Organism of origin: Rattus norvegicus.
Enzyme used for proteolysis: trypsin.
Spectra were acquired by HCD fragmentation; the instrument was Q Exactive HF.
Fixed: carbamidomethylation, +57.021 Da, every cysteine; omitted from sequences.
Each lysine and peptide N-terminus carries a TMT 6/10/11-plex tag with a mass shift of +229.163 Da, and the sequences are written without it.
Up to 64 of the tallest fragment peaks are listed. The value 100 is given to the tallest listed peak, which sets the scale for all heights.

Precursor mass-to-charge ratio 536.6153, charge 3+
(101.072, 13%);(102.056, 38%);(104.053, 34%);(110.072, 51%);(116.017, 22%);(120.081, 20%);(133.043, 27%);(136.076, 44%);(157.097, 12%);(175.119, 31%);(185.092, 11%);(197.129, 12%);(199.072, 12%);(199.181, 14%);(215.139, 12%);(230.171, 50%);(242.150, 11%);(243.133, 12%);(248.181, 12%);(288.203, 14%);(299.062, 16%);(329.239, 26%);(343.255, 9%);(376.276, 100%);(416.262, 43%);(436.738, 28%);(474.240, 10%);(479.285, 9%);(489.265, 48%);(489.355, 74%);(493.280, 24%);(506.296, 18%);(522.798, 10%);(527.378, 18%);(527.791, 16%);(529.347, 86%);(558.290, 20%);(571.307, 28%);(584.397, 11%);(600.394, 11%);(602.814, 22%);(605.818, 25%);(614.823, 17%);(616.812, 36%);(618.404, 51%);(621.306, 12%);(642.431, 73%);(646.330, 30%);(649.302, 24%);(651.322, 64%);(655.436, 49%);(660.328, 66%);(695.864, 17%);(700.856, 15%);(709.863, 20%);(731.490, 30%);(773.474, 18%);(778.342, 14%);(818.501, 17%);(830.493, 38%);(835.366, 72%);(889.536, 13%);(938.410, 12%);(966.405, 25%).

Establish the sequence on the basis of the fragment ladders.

Precursor neutral mass is 1606.824 Da (m/z 536.6153, charge state 3+).

Reading the y ions from the C-terminus, with water plus a proton (19.018) as the start:
y1 175.119: +156.101 = R
y2 288.203: +113.084 = L/I
y3 416.262: +128.059 = Q
y4 529.347: +113.085 = L/I
y5 642.431: +113.084 = L/I
y6 773.474: +131.043 = M
y7 830.493: +57.019 = G
Subtracting the last y ion from MH+: 777.34 = unidentified residues

b series (read from the N-terminus; start 1.007, a proton):
b1 329.239: +328.232 = V with the terminal +229.16
b2 489.265: +160.026 = C(+57.02)
b3 649.302: +160.037 = C(+57.02)
b4 778.342: +129.040 = E
b5 835.366: +57.024 = G
b6 966.405: +131.039 = M

For the matched peptide, VCCEGMLIQLR, the calculated mass is 1606.820 Da. Caveat: nothing in these steps tells L from I.

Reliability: very high
Ions assigned: 175.119 [y1+] | 288.203 [y2+] | 416.262 [y3+] | 529.347 [y4+] | 642.431 [y5+] | 773.474 [y6+] | 830.493 [y7+] | 329.239 [b1+] | 489.265 [b2+] | 649.302 [b3+] | 778.342 [b4+] | 835.366 [b5+] | 966.405 [b6+] | 621.306 [a3+] | 938.410 [a6+] | 101.072 [Imm-Q] | 102.056 [Imm-E] | 104.053 [Imm-M] | 133.043 [Imm-C(cam)] | 230.171 [cleaved tag]